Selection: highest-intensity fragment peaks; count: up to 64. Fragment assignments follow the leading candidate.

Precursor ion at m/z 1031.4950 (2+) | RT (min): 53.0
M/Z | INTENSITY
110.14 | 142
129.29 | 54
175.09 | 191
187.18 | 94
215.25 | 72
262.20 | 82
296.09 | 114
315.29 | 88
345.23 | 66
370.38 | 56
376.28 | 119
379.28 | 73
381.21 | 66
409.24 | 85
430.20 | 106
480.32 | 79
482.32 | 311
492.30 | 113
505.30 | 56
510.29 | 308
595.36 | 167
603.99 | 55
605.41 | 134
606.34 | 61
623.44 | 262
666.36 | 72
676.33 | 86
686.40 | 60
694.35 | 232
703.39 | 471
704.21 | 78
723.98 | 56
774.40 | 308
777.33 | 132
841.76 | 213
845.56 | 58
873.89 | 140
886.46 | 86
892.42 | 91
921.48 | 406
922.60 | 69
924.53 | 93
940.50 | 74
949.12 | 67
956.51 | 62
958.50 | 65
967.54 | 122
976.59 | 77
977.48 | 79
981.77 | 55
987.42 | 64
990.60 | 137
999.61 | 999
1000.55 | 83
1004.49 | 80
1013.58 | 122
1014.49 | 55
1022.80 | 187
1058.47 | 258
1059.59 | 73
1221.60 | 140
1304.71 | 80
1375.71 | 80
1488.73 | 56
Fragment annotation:
| m/z | ion |
|---|---|
| 175.09 | y1 |
| 262.20 | y2 |
| 376.28 | y3 |
| 505.30 | y4 |
| 703.39 | y6 |
| 774.40 | y7 |
| 921.48 | y8 |
| 1058.47 | y9 |
| 1221.60 | y10 |
| 777.33 | y13++ |
| 845.56 | y14++ |
| 873.89 | y15++ |
| 924.53 | y16++ |
| 215.25 | b2 |
| 510.29 | b5 |
| 623.44 | b6 |
| 694.35 | b7 |
| 1004.49 | b9 |
| 686.40 | y6-NH3 |
| 492.30 | b5-H2O |
| 605.41 | b6-H2O |
| 676.33 | b7-H2O |
| 187.18 | a2 |
| 345.23 | a4 |
| 482.32 | a5 |
| 595.36 | a6 |
| 666.36 | a7 |
| 976.59 | a9 |
| 1022.80 | precursor-H2O++ |
| 110.14 | imm. H |
| 704.21 | y6 iso1 |
| 922.60 | y8 iso1 |
| 1059.59 | y9 iso1 |
Best match: TLTGHLAM(ox)YHFAPTENSR
Conf.: 99%
Theoretical neutral mass: 2060.9738 Da | Precursor error: +0.8 ppm | Backbone bonds with an ion: 15 of 17 | Precursor neutral mass: 2060.975 Da | Residues whose order the peaks leave open: T1-L2, P13-T14

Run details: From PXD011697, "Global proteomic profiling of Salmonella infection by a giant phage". Conditions of this sample: organism: Salmonella enterica serovar Typhimurium; material: cells; medium: M9CA medium with glucose. Digestion enzyme: trypsin. The measurements were made on Orbitrap Fusion Lumos. MS2 resolution: low (0.5 m/z tolerance).